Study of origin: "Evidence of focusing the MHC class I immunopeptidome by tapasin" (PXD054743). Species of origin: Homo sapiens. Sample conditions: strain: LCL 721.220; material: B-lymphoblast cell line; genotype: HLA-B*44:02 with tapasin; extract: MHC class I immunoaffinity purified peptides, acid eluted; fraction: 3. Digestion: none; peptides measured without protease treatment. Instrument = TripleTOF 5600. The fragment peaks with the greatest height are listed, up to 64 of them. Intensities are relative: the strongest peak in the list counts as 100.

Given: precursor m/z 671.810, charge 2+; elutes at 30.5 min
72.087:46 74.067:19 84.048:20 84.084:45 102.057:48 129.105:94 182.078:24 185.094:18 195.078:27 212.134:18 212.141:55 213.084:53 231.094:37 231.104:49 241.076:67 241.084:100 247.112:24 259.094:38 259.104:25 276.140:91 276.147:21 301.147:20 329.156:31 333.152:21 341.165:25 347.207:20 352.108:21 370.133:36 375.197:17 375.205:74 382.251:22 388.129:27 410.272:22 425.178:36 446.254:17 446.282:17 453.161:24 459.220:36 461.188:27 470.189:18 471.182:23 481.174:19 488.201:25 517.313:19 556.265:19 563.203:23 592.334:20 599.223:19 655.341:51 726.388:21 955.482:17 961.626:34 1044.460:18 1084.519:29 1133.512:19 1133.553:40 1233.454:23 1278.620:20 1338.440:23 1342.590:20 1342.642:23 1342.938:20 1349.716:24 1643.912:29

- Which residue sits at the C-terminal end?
  Y (tyrosine).

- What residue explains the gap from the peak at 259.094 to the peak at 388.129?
  Gap 129.035: glutamate (E), residue mass 129.043.

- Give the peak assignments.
  y1+ +Y	182.078
y4+ +M[+15.9949]KV	556.265
y5+ +V	655.341
y6+ +A	726.388
y8+ +TQ	955.482
y9+ +E	1084.519
b2+ +EE	259.094
b3+ +E	388.129
b2-H2O+	241.084
b5-H2O+	599.223
b9-H2O+	1044.460
a2+	231.094

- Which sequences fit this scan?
  EEETQAVM[+15.9949]KVY
Certainty: secure
Close rivals: -

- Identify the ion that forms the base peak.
  You are looking at b2-H2O+ at m/z 241.084, which corresponds to the first 2 residues (EE), charge 1+ after loss of water.

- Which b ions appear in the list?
  b2 and b3.